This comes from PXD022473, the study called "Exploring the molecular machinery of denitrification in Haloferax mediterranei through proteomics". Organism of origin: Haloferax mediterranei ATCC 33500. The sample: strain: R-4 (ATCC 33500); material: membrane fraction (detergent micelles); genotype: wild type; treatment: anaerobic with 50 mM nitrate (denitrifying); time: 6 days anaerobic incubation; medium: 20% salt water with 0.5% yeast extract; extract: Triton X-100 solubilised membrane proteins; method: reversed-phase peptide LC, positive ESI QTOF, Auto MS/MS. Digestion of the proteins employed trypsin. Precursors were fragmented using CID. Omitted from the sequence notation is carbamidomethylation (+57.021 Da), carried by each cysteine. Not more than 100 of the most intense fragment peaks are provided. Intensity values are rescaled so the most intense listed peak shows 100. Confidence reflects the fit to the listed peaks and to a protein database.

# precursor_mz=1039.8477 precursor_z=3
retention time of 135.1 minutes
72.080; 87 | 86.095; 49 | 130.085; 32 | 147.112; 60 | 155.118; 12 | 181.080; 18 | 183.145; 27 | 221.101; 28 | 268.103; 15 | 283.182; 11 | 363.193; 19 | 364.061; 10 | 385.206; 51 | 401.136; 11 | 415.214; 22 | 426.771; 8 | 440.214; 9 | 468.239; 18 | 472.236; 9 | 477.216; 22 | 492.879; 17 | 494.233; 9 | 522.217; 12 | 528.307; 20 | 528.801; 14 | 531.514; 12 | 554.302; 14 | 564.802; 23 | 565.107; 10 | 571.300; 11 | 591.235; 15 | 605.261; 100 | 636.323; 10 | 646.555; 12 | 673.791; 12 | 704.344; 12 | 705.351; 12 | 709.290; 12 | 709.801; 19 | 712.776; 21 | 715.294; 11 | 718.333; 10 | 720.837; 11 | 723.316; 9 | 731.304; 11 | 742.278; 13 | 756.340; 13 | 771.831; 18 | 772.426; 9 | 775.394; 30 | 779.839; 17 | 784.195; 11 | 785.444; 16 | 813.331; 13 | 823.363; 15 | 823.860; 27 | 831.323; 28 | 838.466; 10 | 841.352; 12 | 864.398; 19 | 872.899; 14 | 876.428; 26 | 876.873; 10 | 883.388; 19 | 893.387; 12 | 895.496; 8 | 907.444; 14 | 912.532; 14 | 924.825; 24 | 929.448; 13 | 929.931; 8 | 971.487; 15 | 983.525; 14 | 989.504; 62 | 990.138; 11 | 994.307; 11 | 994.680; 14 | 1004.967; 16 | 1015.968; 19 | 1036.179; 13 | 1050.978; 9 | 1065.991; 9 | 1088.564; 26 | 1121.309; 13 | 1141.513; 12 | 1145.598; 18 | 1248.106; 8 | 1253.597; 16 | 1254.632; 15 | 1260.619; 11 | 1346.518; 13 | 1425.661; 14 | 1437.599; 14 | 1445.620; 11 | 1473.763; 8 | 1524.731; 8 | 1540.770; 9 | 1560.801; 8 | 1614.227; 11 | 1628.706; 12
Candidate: [-17.0265]-QHDLQPPEDSTDVLSVIDGVLTAEEDAIK
Chance of being right: 0.99
Theoretical neutral mass: 3116.5037 Da
Precursor error: +5.6 ppm
Bond coverage: 15 of 28
Protein's organism: Haloferax mediterranei
Order not fixed by the main ion series: Q1-L4, P6-D9, S10-D12, L14-S15, E24-I28
Ion assignments: 72.08 is imm. V | 86.10 is imm. L/I | 130.09 is y1-NH3 | 147.11 is y1 | 221.10 is a2 | 385.21 is int(VIDG) | 415.21 is int(DVLS) | 477.22 is b4 | 494.23 is int(HDLQ) | 522.22 is b9^2 | 564.80 is y11-NH3^2 | 605.26 is b5 | 673.79 is b12^2 | 704.34 is y6 | 723.32 is b13^2 | 775.39 is y7 | 823.36 is b15^2 | 823.86 is b15^2 iso1 | 864.40 is b16-NH3^2 | 872.90 is b16^2 | 876.43 is y8 | 929.45 is b17^2 | 971.49 is y9-H2O | 989.50 is y9 | 1088.56 is y10 | 1145.60 is y11 | 1248.11 is y24-H2O^2 | 1260.62 is y12 | 1445.62 is b13 | 1628.71 is b15-NH3